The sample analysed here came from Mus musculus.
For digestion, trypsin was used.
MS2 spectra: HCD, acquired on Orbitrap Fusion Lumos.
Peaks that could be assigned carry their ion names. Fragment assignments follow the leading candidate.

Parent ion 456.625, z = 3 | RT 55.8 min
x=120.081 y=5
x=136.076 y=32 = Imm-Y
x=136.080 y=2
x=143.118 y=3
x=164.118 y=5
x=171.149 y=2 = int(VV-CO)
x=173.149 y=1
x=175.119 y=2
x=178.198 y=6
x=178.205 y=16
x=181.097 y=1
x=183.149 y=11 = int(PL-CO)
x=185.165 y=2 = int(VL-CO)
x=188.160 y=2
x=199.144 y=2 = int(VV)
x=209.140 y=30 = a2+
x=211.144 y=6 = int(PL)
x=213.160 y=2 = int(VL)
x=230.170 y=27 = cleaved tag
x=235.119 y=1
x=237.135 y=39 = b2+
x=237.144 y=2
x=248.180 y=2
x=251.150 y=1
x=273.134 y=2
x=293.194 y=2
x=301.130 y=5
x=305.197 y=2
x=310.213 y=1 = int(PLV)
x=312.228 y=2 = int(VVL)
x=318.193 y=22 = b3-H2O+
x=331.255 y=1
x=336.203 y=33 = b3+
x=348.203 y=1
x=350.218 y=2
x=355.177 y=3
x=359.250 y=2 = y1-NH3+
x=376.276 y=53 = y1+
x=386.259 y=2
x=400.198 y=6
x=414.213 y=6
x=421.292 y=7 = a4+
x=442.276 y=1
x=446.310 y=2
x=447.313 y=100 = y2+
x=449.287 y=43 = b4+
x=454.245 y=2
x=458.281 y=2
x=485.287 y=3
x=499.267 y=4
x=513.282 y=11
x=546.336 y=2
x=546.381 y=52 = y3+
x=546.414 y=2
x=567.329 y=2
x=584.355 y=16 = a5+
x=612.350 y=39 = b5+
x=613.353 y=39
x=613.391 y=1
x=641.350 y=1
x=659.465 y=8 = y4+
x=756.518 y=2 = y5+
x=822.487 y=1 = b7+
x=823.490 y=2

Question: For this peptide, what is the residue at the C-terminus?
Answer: Lysine, symbol K.

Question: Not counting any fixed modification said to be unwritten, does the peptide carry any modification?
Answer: Yes, this peptide carries a TMT 6/10/11-plex tag on K10.

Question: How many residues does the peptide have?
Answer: Peptide length = 10 residues.

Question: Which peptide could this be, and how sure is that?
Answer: HVVLYPLVAK[TMT6plex] (secure, 99%)

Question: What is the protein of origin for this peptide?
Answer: AH receptor-interacting protein (Aip, O08915), residues 94 to 103.